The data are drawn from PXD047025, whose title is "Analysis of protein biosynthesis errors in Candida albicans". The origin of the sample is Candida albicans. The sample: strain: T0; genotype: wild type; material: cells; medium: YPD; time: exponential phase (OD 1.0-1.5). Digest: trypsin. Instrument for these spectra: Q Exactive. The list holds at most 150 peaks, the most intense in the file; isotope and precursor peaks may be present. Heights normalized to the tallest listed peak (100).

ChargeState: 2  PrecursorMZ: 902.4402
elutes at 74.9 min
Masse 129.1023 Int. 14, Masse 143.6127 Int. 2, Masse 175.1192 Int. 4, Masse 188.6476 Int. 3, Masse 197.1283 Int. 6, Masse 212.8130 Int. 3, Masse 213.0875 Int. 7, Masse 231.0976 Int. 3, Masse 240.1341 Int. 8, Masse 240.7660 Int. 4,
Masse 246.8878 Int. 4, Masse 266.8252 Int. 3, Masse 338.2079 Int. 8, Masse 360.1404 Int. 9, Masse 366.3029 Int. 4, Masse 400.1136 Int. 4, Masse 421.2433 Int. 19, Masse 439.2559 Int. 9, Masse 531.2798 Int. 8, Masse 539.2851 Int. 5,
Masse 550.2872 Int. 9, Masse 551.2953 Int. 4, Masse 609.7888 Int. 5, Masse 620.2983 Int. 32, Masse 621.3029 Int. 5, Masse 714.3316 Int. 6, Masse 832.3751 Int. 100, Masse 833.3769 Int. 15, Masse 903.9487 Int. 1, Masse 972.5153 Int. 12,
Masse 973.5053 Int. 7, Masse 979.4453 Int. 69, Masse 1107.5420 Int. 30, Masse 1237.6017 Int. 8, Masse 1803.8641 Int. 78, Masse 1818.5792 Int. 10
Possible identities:
1. [-17.0265]-QLLTEEKFPDVC[+57.0215]WR [confident]
PTMs: cyclisation to pyroglutamate on the N-terminus and carbamidomethylation on C12; Intensity explained: 64%; Bond coverage: 7 of 13; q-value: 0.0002; Residues the ladder does not order: Q1-L3, P9-D10, V11-W13
Annotation: 175.1192 [y1], 620.2983 [y4], 832.3751 [y6], 979.4453 [y7], 1107.5420 [y8], 338.2079 [b3], 439.2559 [b4], 609.7888 [y9-H2O^2], 421.2433 [b4-H2O], 550.2872 [b5-H2O], 197.1283 [a2], 213.0875 [int. PD], 231.0976 [int. TE], 360.1404 [int. TEE], 551.2953 [b5-H2O+i], 621.3029 [y4+i], 833.3769 [y6+i]